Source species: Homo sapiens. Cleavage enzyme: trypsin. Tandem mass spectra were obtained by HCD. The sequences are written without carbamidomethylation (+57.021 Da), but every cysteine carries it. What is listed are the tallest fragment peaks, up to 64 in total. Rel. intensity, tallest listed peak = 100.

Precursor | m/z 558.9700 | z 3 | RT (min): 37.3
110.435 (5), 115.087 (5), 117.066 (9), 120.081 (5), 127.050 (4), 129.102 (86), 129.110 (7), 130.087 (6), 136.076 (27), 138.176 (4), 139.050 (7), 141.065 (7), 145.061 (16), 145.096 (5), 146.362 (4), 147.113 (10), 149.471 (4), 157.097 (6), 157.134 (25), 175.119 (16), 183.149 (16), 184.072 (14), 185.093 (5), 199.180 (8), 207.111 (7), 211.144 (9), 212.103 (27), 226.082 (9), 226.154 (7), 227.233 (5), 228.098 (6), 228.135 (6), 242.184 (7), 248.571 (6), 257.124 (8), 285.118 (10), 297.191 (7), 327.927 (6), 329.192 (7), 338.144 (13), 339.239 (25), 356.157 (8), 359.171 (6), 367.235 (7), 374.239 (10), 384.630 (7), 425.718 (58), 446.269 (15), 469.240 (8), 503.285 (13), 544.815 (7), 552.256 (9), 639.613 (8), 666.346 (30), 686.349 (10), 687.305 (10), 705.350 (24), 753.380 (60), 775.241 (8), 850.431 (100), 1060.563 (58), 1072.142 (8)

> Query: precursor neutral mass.
Subtract 1.00728 from the m/z and multiply the result by 3: 1673.888 Da.

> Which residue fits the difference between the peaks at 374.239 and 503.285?
The observed gap, 129.046, agrees with the residue mass of glutamate (E), 129.043.

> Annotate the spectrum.
y1 +K (147.11), y3 +NL (374.24), y4 +E (503.29), y5 +Y (666.35), y6 +S (753.38), y7 +P (850.43), y7²⁺ (425.72), y9 +PL (1060.56), b2 +GS (145.06), y1-H2O (129.10), y1-NH3 (130.09), y2-H2O (242.18), b2-H2O (127.05), b3-H2O (184.07), b4-H2O (285.12), b5-H2O (356.16), b6-H2O (469.24), a2 (117.07), internal PS-CO (157.10), internal PL-CO (183.15), internal PS (185.09), internal PL (211.14), internal KP (226.15), internal NL (228.14), internal IKP (339.24), immonium Y (136.08)

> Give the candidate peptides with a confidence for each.
#1 GSGTAIKPLPSYENLK | highly likely, 90%

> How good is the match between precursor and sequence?
The error is -6.4 ppm, given a calculated m/z of 558.9736.

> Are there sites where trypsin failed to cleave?
Missed sites: 0.

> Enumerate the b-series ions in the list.
b2.

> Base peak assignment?
Assignment for m/z 850.431: y7, i.e. the last 7 residues (PSYENLK), charge 1+.